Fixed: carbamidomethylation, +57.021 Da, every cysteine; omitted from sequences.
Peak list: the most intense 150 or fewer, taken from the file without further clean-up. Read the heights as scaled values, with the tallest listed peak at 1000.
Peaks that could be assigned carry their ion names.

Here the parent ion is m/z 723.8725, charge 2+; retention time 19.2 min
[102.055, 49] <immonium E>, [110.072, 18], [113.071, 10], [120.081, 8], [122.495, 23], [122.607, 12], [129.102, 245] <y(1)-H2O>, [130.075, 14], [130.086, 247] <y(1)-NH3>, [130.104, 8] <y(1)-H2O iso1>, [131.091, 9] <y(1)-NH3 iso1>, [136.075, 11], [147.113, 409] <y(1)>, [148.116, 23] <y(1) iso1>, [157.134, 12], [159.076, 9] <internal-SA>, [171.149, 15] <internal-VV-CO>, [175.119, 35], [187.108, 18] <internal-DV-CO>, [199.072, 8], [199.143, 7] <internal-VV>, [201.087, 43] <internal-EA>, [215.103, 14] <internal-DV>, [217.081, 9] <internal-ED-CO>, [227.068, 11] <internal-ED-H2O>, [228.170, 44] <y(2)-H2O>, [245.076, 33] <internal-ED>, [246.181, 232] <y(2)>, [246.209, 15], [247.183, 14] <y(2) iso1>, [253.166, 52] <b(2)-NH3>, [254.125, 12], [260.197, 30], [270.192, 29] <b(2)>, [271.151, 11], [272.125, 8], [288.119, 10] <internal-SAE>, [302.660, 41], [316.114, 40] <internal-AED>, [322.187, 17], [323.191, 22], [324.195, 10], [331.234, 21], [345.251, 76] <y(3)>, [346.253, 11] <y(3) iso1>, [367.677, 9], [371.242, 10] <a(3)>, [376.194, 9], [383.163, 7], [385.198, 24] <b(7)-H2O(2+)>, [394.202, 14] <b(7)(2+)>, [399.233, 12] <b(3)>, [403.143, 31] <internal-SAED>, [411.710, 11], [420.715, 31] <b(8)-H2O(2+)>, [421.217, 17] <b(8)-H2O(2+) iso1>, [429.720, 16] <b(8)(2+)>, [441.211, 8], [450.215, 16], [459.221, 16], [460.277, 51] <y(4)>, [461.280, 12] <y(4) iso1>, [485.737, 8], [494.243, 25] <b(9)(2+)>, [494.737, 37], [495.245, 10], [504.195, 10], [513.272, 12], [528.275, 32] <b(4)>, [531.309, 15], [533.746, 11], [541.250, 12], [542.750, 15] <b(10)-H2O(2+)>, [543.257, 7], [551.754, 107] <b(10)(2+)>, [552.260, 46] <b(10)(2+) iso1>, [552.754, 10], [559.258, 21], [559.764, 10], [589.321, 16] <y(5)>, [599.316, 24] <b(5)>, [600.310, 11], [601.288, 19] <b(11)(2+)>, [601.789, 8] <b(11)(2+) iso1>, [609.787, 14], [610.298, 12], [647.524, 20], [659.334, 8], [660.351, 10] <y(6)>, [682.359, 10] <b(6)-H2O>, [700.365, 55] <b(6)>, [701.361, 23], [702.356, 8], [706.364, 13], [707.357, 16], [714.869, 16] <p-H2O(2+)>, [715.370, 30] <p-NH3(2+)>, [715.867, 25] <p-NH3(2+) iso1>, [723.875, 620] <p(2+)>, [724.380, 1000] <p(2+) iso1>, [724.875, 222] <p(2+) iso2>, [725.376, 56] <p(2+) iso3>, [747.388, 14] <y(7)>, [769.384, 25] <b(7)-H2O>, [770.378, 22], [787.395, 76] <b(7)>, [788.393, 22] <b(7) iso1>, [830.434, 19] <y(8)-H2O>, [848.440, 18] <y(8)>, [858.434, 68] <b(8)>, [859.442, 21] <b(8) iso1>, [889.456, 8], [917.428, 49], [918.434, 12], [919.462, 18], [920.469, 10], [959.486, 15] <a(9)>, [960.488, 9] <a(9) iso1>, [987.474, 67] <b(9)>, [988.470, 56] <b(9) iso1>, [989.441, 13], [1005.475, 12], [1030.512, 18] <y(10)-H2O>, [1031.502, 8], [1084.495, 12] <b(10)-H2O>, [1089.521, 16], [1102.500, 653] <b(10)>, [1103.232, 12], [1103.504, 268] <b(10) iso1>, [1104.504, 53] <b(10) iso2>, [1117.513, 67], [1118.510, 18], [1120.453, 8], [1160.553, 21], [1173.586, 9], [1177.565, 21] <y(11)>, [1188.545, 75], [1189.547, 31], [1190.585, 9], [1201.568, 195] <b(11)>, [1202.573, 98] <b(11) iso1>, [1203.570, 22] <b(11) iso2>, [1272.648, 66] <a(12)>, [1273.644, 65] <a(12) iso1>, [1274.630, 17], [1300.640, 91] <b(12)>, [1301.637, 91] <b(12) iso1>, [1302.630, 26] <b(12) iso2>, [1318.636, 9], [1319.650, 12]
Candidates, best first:
1. LREEATSAEDVVK - firm, 99%
Elemental formula: C60H103N17O24
Cleavages seen: 11 of 12
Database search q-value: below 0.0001
Measured neutral mass: 1445.730 Da
Order taken from the database: L1-R2

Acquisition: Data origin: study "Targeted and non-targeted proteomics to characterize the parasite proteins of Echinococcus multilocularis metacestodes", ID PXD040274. Taxonomy: Echinococcus multilocularis. Sample conditions: material: metacestode vesicle tissue; method: nanoLC C18, Q Exactive, data-dependent label-free. The digestion used trypsin. Peptides were fragmented with HCD.